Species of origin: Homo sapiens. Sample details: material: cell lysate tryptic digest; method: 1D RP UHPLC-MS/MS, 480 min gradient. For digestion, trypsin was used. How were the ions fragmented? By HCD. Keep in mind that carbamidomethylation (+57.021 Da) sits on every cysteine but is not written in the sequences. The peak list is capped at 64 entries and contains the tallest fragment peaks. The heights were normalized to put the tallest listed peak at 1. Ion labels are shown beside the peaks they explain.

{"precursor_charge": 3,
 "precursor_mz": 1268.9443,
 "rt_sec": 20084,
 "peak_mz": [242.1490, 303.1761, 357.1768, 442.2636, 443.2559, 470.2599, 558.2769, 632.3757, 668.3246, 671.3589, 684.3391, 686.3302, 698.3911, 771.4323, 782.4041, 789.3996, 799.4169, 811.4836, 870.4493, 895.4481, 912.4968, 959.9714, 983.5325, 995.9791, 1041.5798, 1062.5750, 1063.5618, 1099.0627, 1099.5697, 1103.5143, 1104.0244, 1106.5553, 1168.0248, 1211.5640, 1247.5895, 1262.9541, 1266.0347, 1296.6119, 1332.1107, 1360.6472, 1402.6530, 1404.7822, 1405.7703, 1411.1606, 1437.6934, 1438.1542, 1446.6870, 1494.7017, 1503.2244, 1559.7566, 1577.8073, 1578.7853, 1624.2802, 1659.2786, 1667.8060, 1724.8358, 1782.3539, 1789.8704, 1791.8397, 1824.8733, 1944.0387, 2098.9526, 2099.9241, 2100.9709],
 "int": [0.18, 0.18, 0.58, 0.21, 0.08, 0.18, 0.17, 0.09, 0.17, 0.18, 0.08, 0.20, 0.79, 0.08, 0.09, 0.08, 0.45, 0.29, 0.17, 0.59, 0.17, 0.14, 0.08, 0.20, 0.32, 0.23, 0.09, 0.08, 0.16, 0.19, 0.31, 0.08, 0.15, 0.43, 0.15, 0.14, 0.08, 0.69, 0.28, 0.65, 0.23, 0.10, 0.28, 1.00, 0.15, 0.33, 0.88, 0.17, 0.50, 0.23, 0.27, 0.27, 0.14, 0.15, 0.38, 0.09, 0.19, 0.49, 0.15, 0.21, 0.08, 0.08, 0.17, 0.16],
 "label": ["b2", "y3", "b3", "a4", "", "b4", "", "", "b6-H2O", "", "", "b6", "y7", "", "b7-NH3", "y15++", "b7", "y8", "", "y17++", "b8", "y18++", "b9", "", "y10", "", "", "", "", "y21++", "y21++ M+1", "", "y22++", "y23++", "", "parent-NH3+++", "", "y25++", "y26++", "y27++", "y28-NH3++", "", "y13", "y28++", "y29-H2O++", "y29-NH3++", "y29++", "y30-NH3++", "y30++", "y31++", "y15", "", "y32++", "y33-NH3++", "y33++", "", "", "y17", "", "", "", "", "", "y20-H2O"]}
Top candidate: LQDISELLATGAGLSESEAEPDGDHNITELPQAVAGR as its M+1 isotope (very likely, 90%)
Molecular formula: C160H259N45O62
Theoretical neutral mass: 3802.8497 Da
From protein: Suppressor of SWI4 1 homolog (PPAN, Q9NQ55)
Position in protein: 224-260
Organism: Homo sapiens
Precursor neutral mass: 3803.811 Da (M+1 peak)
Stretches of unproven order: L1-Q2, G13-L14, S17-A19, P21-D22, G23-D24, H25-I27, T28-E29, P31-V34, A35-R37